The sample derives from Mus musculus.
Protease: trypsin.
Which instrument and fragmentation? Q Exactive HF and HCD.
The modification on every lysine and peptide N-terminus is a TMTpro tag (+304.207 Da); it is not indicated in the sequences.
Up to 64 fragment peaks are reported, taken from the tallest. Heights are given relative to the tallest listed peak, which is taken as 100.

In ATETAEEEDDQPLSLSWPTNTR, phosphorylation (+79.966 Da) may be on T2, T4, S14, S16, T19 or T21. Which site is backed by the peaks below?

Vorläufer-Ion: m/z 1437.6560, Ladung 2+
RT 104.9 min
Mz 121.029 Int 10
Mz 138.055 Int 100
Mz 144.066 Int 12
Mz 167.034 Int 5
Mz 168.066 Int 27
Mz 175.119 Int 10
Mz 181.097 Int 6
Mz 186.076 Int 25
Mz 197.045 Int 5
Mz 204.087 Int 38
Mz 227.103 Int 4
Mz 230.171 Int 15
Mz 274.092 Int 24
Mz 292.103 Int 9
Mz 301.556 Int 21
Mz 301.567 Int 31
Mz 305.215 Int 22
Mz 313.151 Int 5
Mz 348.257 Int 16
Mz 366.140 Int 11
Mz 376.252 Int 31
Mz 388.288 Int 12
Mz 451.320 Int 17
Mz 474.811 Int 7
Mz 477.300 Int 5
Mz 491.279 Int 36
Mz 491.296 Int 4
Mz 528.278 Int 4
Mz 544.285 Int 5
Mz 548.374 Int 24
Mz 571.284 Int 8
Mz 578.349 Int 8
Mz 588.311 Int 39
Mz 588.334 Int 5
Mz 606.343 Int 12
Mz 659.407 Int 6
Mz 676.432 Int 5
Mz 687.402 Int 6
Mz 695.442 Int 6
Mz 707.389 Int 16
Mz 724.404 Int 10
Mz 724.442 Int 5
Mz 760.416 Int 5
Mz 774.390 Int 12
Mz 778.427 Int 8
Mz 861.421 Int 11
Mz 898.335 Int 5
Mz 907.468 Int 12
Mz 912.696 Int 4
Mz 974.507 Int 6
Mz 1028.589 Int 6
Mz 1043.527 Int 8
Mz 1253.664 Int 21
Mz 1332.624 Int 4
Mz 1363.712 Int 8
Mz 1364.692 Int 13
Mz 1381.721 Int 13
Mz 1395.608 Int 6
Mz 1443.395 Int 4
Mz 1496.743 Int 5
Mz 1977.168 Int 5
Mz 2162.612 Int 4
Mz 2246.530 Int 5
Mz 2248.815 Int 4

Answer: S14 (ATETAEEEDDQPLS[Phospho]LSWPTNTR). The fragment evidence, y7 at 861.421 and y8 at 974.507, agrees with S14 but not with S16. Checked against y5 at 588.311, y6 at 774.390 and y7 at 861.421: S14 fits, no fit for T19. y5 at 588.311, y6 at 774.390 and y7 at 861.421 will fit S14 but will not fit T21.

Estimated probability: 0.99
Fragment matches:
y1 175.119
whole tag 305.215
int. PTN 313.151
a1 348.257
b1 376.252
b2 477.300
y5-NH3 571.284
a3 578.349
y5 588.311
b3-H2O 588.334
b3 606.343
b4 707.389
b5-H2O 760.416
y6 774.390
b5 778.427
y7 861.421
b6 907.468
y8 974.507
y9-H3PO4 1043.527
y11-H3PO4 1253.664
y12-H3PO4 1381.721
b10 1395.608
y13-H3PO4 1496.743